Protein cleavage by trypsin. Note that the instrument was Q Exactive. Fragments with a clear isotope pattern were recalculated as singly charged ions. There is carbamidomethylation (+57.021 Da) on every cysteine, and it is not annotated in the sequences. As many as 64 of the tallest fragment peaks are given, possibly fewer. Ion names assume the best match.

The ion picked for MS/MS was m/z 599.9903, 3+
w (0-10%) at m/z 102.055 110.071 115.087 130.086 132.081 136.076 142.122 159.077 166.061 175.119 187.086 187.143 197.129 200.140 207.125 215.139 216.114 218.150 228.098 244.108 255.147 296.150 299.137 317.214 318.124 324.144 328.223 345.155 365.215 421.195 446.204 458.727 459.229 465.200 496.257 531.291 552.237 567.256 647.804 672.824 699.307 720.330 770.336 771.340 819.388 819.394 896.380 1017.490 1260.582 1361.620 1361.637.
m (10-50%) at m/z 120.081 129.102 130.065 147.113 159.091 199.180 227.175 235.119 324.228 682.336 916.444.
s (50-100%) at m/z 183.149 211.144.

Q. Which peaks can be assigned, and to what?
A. 110.071 is immonium H, 120.081 is immonium F, 129.102 is y1-H2O, 130.086 is y1-NH3, 147.113 is y1, 159.077 is internal TG, 159.091 is immonium W, 183.149 is a2, 187.143 is internal IT-CO, 197.129 is internal IT-H2O, 199.180 is internal II-CO, 200.140 is y2-H2O, 207.125 is internal PH-CO, 211.144 is b2, 215.139 is internal IT, 216.114 is internal GW-CO, 218.150 is y2, 227.175 is internal II, 235.119 is internal PH, 244.108 is internal GW, 296.150 is internal HW-CO, 318.124 is internal WM, 324.144 is internal HW, 324.228 is b3, 328.223 is internal IIT, 345.155 is internal TGW, 365.215 is y3, 421.195 is internal PHW, 446.204 is internal TGWT, 458.727 is y7++, 459.229 is y7++ M+1, 496.257 is y4, 552.237 is internal PHWM, 682.336 is y5, 699.307 is internal PHWMF, 819.394 is y6, 916.444 is y7, 1017.490 is y8, 1260.582 is y10, 1361.637 is y11

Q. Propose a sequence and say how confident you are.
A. PIIITGWTPHWMFAK
Certainty: 99%

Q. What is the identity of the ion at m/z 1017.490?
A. m/z 1017.490 = y8; the last 8 residues (TPHWMFAK), charge 1+.

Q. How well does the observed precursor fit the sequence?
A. The calculated m/z is 599.9885, so the error is +3.0 ppm.

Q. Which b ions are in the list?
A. b2 and b3.

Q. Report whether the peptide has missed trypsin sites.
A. Missed sites: 0.